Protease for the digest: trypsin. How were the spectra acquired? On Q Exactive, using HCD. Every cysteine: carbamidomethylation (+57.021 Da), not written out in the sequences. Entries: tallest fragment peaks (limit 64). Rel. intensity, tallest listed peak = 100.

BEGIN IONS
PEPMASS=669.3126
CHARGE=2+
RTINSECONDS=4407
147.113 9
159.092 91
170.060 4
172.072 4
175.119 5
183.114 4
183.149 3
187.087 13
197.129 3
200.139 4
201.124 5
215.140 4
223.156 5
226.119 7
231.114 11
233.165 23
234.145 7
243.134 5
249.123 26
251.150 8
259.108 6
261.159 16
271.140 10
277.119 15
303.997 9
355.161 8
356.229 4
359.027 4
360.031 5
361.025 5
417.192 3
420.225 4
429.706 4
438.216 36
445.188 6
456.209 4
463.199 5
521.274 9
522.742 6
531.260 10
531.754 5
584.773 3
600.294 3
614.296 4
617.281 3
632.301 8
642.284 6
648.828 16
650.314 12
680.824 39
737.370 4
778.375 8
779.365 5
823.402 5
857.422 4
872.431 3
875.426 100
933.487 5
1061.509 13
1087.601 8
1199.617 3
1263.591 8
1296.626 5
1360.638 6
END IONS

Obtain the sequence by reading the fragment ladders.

Precursor: m/z 669.3126; charge: 2+; neutral mass: 1336.611 Da.

Start at 19.018 (water plus a proton) and follow the y series from the C-terminus:
y1 147.113: +128.095 = K
y2 234.145: +87.032 = S
y3 420.225: +186.080 = W
y4 521.274: +101.049 = T
y5 650.314: +129.040 = E
y6 778.375: +128.061 = Q
y7 875.426: +97.051 = P
y8 1061.509: +186.083 = W
End of the y ladder to MH+: 276.11 = perhaps E + F (order unknown)

Reading the b ions from the N-terminus, with a proton (1.007) as the start:
b2 277.119: +276.112 = perhaps E + F (order unknown)
b3 463.199: +186.080 = W

Combined: {276.112}WPQETWSK. These steps give only the mass of each gap.

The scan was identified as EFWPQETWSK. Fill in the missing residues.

276.112 = EF (calculated 276.111)
Its calculated mass is 1336.609 Da, and the precursor gives 1336.611.

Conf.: almost certain
Annotation:
875.426: y7
159.092: Imm-W
438.216: y7²⁺
249.123: a2
277.119: b2
1061.509: y8
650.314: y5
531.260: y8²⁺
521.274: y4
147.113: y1
778.375: y6
355.161: int PQE
632.301: y5-H2O
234.145: y2
226.119: int PQ
259.108: b2-H2O
445.188: b3-H2O
522.742: y8-NH3²⁺
463.199: b3
429.706: y7-NH3²⁺
420.225: y3
456.209: int PQET
857.422: y7-H2O